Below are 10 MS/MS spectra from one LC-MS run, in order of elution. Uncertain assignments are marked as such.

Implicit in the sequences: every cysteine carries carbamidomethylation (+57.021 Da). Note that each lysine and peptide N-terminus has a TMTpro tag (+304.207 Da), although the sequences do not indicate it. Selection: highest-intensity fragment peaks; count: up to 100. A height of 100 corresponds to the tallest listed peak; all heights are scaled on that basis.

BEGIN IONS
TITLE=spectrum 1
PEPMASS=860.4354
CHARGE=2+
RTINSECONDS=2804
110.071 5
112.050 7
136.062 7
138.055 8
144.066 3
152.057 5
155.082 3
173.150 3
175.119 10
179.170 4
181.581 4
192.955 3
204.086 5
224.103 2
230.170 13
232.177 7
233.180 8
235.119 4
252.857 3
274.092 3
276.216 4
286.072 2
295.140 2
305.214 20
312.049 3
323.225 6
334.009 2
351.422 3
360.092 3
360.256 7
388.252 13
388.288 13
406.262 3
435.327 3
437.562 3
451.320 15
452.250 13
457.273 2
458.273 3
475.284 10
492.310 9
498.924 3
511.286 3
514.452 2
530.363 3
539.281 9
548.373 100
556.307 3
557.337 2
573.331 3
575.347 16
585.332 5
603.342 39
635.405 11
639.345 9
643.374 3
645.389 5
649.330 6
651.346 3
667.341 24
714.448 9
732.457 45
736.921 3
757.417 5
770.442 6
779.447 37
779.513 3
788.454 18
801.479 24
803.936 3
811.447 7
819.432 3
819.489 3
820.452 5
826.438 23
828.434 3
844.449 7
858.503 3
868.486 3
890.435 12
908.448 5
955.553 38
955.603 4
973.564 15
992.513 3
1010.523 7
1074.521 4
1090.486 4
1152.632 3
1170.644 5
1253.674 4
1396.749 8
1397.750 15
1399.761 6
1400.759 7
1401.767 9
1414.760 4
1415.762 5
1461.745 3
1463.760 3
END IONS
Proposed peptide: M[+15.9949]SQPGS[+79.9663]PSPK (prob. 98%)
Assignments:
305.214 tag ion
451.320 y(1)
452.250 b(1)
475.284 b(2)-CH4SO
511.286 a(2)
530.363 y(2)-H2O
539.281 b(2)
548.373 y(2)
603.342 b(3)-CH4SO
635.405 y(3)
639.345 a(3)
649.330 b(3)-H2O
667.341 b(3)
714.448 y(4)-H2O
732.457 y(4)
757.417 b(5)-CH4SO
801.479 y(5)-H3PO4
811.447 parent-H3PO4++
828.434 parent-CH4SO++
858.503 y(6)-H3PO4
890.435 b(6)-H3PO4
955.553 y(7)-H3PO4
1074.521 b(8)-H3PO4
1170.644 y(9)-H3PO4

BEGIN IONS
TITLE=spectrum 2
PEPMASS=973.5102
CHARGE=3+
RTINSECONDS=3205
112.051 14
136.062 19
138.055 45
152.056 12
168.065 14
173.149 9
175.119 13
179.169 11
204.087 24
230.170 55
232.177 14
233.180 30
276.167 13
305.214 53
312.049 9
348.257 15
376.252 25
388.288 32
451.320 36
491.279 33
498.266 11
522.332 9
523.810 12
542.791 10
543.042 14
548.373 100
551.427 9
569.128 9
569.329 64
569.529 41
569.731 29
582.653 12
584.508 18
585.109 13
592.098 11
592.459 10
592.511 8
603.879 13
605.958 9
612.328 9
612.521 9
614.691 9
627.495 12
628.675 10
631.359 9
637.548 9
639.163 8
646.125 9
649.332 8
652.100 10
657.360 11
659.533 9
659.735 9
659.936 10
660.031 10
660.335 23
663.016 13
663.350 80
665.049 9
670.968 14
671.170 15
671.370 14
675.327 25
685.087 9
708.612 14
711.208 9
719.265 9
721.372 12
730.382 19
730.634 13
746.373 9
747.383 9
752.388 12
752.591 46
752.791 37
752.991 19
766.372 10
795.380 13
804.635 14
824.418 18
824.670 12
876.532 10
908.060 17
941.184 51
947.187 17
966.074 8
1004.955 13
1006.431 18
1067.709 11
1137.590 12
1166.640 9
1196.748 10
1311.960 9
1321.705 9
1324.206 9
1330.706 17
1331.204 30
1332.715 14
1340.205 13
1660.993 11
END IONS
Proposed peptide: ADS[+79.9663]DSEDKGEESKPK (prob. 85%) / ADSDS[+79.9663]EDKGEESKPK (prob. 15%)
Assignments (best match):
305.214 tag ion
348.257 a(1)
376.252 b(1)
451.320 y(1)
491.279 b(2)
548.373 y(2)
675.327 b(4)-H3PO4
908.060 y(8)++
1006.431 b(7)-H3PO4
1067.709 y(4)
1196.748 y(5)

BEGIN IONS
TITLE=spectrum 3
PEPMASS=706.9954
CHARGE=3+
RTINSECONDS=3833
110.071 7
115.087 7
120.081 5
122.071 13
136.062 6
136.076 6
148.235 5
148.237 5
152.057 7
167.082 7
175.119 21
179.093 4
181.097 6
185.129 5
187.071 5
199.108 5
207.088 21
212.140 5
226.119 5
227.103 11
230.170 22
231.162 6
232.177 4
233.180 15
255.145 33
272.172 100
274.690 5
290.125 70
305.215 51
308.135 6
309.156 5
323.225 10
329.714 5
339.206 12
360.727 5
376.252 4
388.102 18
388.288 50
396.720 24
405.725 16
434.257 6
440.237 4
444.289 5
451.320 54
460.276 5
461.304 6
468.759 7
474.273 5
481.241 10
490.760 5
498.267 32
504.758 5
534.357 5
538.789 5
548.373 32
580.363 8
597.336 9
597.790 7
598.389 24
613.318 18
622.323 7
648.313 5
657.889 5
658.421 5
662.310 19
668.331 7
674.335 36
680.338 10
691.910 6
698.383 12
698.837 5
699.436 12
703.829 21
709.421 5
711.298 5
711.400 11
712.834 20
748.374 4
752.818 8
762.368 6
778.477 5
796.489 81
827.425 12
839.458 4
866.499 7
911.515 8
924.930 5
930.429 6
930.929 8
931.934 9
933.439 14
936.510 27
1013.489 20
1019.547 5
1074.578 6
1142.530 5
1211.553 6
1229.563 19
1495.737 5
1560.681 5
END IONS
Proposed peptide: RFS[+79.9663]DSEGEETVPEPR (prob. 98%)
Assignments:
120.081 imm(F)
175.119 y(1)
231.162 b(1)++
255.145 y(2)-NH3
272.172 y(2)
305.215 tag ion
339.206 b(3)-H3PO4++
396.720 b(4)-H3PO4++
440.237 b(5)-H3PO4++
481.241 y(4)-NH3
498.267 y(4)
504.758 b(6)-H3PO4++
597.336 y(5)
597.790 b(8)-H3PO4++
662.310 b(9)-H3PO4++
674.335 parent-H3PO4+++
698.383 y(6)
711.298 b(9)++
712.834 b(10)-H3PO4++
752.818 b(10)-H2O++
762.368 b(11)-H3PO4++
827.425 y(7)
1013.489 y(9)
1142.530 y(10)
1211.553 y(11)-H2O
1229.563 y(11)
1560.681 y(14)-H3PO4

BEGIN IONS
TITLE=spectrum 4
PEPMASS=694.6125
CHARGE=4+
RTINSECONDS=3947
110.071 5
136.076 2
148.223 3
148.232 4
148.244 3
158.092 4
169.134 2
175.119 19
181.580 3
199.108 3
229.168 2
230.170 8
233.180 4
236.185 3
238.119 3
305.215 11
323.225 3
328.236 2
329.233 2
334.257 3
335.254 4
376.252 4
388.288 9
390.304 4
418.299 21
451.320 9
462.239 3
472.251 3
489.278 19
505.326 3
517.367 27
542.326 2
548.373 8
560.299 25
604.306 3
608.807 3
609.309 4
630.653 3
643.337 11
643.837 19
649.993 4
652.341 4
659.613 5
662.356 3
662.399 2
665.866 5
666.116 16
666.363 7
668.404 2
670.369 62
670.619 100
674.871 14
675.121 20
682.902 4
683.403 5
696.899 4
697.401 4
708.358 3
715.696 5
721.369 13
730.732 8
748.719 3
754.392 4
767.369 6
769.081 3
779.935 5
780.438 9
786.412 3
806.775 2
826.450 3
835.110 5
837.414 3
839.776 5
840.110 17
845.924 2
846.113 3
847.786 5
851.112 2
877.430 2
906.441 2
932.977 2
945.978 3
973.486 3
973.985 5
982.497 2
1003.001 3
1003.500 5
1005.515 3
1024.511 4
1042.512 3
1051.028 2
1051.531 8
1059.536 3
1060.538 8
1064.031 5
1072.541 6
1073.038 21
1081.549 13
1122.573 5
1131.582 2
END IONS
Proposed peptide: LVPTGPTHREPS[+79.9663]PVRYDNLSR (prob. 85%)
Assignments:
110.071 imm(H)
136.076 imm(Y)
158.092 y(1)-NH3
175.119 y(1)
305.215 tag ion
390.304 a(1)
418.299 b(1)
462.239 y(7)++
472.251 y(4)-NH3
489.278 y(4)
517.367 b(2)
560.299 y(9)++
604.306 y(5)
643.337 y(11)-H3PO4++
696.899 b(10)++
697.401 b(10)++ iso1
767.369 y(6)
779.935 b(12)-H3PO4++
780.438 b(12)-H3PO4++ iso1
906.441 y(7)-NH3
1005.515 y(8)-NH3

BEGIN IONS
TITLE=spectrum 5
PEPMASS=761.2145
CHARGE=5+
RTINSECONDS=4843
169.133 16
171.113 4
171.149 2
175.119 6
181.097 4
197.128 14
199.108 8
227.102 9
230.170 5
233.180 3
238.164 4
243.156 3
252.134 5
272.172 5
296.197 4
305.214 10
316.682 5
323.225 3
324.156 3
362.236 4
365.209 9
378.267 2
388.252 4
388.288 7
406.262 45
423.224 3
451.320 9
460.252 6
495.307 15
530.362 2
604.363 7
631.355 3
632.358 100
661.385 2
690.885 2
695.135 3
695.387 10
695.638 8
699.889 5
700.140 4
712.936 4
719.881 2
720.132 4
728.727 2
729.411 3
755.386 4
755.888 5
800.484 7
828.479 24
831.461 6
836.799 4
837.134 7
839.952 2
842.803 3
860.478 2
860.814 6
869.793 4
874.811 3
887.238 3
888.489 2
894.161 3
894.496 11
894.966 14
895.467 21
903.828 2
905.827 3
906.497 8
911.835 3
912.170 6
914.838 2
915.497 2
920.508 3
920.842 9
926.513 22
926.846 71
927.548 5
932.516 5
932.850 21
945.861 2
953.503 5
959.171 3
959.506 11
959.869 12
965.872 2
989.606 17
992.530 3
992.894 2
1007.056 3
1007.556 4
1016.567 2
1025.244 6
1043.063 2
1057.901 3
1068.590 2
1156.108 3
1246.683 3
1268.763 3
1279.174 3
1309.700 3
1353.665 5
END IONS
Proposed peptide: TPEPVVPTAPELRPSTSTDRPVT[+79.9663]PKPTSR (prob. 85%)
Assignments:
175.119 y(1)
296.197 internal PVV
305.214 tag ion
324.156 internal PEP
378.267 a(1)
406.262 b(1)
423.224 internal PEPV
460.252 y(4)
495.307 y(6)++
604.363 a(3)
632.358 b(3)
712.936 y(10)-H3PO4++
729.411 b(4)
800.484 a(5)
828.479 b(5)
927.548 b(6)
959.171 y(23)+++
989.606 y(6)
1007.056 y(16)-H3PO4++
1007.556 y(16)-H3PO4++ iso1
1268.763 y(9)-H3PO4

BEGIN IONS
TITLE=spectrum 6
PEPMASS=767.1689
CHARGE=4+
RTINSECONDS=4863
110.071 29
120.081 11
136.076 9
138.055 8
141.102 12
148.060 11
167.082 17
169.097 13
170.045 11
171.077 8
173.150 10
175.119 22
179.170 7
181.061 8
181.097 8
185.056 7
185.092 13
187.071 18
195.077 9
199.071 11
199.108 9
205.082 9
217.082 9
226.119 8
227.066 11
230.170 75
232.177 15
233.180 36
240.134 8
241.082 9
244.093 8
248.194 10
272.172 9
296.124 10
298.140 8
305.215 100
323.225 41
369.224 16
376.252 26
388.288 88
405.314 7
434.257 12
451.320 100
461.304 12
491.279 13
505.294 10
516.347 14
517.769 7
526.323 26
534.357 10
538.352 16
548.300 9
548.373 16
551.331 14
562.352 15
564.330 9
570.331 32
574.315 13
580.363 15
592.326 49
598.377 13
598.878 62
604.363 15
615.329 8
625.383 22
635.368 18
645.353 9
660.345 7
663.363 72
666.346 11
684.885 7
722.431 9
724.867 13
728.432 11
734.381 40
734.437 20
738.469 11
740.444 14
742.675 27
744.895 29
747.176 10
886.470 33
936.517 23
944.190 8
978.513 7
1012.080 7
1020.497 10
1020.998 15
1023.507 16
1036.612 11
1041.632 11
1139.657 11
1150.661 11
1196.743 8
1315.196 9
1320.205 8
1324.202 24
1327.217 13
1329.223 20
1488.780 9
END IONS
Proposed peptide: AKESDFSDTLS[+79.9663]PSKEK (prob. 80%) / AKESDFSDT[+79.9663]LSPSKEK (prob. 10%)
Assignments (best match):
120.081 imm(F)
305.215 tag ion
376.252 b(1)
451.320 y(1)
562.352 y(2)-H2O
570.331 b(5)++
580.363 y(2)
598.878 y(5)++
742.675 parent-H3PO4++++
744.895 b(8)++
886.470 b(11)-H3PO4++
978.513 b(13)-H3PO4++
1139.657 b(5)
1196.743 y(5)
1488.780 b(8)

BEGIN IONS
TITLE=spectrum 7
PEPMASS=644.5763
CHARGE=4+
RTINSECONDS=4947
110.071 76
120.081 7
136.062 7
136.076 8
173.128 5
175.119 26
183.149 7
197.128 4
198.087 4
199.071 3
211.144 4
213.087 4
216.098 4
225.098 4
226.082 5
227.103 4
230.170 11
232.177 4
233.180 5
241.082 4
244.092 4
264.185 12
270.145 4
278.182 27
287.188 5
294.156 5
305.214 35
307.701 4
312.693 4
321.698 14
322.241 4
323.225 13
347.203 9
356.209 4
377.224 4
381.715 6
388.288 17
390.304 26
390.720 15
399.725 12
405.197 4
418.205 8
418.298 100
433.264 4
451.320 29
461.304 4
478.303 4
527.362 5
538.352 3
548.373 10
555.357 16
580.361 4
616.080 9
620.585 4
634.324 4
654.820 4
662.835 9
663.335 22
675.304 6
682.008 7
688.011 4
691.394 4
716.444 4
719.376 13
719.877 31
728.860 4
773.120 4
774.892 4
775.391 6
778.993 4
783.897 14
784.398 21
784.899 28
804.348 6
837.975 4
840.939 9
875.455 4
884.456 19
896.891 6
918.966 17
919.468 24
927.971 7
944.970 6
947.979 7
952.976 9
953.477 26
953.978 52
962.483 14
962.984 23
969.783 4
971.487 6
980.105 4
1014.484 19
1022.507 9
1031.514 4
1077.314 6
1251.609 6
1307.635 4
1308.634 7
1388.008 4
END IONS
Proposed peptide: LHSS[+79.9663]SLELGPRPLEQENER (prob. 60%) / LHS[+79.9663]SSLELGPRPLEQENER (prob. 40%)
Assignments (best match):
110.071 imm(H)
175.119 y(1)
278.182 b(2)++
305.214 tag ion
312.693 b(3)-H2O++
321.698 b(3)++
356.209 b(4)-H3PO4++
390.304 a(1)
399.725 b(5)-H3PO4++
405.197 b(4)++
418.205 y(3)
418.298 b(1)
527.362 a(2)
555.357 b(2)
634.324 y(10)++
662.835 y(11)++
675.304 y(5)
719.376 y(12)++
774.892 y(13)-H2O++
775.391 y(13)-H2O++ iso1
783.897 y(13)++
784.398 y(13)++ iso1
784.899 y(13)++ iso2
804.348 y(6)
1014.484 y(8)
1307.635 y(11)-NH3

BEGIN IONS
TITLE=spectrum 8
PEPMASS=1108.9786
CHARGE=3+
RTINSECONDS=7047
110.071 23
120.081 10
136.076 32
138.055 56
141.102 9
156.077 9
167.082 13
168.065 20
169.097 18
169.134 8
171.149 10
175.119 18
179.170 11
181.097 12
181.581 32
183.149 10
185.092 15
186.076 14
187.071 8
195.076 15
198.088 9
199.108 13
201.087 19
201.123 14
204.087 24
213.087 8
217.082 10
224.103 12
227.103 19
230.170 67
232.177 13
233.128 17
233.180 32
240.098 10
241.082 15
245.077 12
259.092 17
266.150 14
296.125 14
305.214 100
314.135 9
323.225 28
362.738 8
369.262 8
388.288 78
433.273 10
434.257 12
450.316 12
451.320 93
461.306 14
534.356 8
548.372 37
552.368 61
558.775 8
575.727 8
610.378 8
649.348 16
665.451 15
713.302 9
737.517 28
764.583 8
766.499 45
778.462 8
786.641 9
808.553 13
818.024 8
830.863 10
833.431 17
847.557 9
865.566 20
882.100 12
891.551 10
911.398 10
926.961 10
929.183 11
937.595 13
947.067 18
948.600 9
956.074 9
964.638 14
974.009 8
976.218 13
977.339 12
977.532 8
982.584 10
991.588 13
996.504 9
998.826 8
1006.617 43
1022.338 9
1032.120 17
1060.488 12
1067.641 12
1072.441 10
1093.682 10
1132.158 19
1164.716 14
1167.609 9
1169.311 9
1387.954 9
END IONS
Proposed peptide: KAES[+79.9663]PVKEEAVAEVVTITK (prob. 99%)
Assignments:
305.214 tag ion
369.262 b(1)++
451.320 y(1)
534.356 y(2)-H2O
552.368 y(2)
665.451 y(3)
737.517 b(1)
766.499 y(4)
808.553 b(2)
818.024 b(7)-H3PO4++
847.557 y(5)-H2O
865.566 y(5)
937.595 b(3)
947.067 b(9)-H3PO4++
964.638 y(6)
982.584 b(10)-H3PO4++
1006.617 b(4)-H3PO4
1032.120 b(11)-H3PO4++
1067.641 b(12)-H3PO4++
1093.682 y(7)
1132.158 b(13)-H3PO4++
1164.716 y(8)

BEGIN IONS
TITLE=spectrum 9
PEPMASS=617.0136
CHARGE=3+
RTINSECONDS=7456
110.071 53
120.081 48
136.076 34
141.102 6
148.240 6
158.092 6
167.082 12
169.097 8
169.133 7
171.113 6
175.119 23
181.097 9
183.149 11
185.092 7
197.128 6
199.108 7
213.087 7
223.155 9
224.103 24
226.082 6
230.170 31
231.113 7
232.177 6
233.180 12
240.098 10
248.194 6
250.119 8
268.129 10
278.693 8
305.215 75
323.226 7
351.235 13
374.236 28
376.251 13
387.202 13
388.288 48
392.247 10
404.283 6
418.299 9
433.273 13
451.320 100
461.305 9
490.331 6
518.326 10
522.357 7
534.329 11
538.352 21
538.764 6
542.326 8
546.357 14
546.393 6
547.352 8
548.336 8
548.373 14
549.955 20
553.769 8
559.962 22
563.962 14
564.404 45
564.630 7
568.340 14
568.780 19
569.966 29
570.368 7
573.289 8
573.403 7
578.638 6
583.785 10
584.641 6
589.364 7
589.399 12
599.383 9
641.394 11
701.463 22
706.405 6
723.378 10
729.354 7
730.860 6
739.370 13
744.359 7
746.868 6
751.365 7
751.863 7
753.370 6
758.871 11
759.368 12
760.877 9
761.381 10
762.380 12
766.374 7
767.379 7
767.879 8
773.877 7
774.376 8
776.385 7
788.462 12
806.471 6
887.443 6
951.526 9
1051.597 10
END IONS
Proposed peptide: S[+79.9663]PLGFYVHLK (prob. 99%)
Assignments:
110.071 imm(H)
120.081 imm(F)
136.076 imm(Y)
305.215 tag ion
351.235 y(3)++
451.320 y(1)
546.393 y(2)-H2O
564.404 y(2)
641.394 b(4)-H3PO4
701.463 y(3)
739.370 b(4)
788.462 b(5)-H3PO4
951.526 b(6)-H3PO4

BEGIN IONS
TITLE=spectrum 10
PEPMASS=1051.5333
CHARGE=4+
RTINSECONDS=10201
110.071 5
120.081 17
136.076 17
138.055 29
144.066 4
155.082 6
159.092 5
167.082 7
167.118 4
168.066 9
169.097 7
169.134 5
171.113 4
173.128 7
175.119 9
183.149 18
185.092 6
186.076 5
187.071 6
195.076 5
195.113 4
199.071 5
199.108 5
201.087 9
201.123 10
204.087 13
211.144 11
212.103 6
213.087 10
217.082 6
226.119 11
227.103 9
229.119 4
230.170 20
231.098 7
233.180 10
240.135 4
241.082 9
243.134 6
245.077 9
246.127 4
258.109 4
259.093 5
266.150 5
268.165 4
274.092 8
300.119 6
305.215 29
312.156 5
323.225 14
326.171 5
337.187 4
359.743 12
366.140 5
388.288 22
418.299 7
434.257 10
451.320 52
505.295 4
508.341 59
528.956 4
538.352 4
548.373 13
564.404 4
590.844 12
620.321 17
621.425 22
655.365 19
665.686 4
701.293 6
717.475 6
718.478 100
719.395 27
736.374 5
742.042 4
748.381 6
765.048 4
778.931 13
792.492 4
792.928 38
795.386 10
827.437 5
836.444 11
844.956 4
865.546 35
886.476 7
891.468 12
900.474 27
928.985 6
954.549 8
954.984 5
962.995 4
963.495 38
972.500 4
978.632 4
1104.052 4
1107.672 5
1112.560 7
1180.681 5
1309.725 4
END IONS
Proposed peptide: EADQKEQFSQGS[+79.9663]PSNCLETSLAEIFPLGK (prob. 85%) / EADQKEQFSQGSPS[+79.9663]NCLETSLAEIFPLGK (prob. 10%)
Assignments (best match):
120.081 imm(F)
167.082 internal PS-H2O
171.113 internal LG
173.128 internal SL-CO
183.149 internal PL-CO
185.092 internal PS
187.071 internal AD
201.087 internal AE
201.123 internal SL
211.144 internal PL
213.087 internal ET-H2O
231.098 internal ET
243.134 internal LE
258.109 internal EQ
268.165 internal PLG
305.215 tag ion
359.743 y(4)++
434.257 b(1)
451.320 y(1)
505.295 b(2)
508.341 y(2)
590.844 b(5)++
620.321 b(3)
621.425 y(3)
655.365 b(6)++
701.293 internal PSNCLE
718.478 y(4)
719.395 b(7)++
748.381 b(4)
792.928 b(8)++
827.437 b(9)-H2O++
836.444 b(9)++
865.546 y(5)
891.468 b(10)-H2O++
900.474 b(10)++
928.985 b(11)++
963.495 b(12)-H3PO4++
978.632 y(6)
1107.672 y(7)
1112.560 b(15)-H3PO4++
1180.681 b(5)
1309.725 b(6)

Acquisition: Organism(s): Homo sapiens. Experimental condition: material: cortical organoids. The peptides come from proteins digested with trypsin. Mass spectrometer: Orbitrap Fusion Lumos. Fragmentation method: HCD.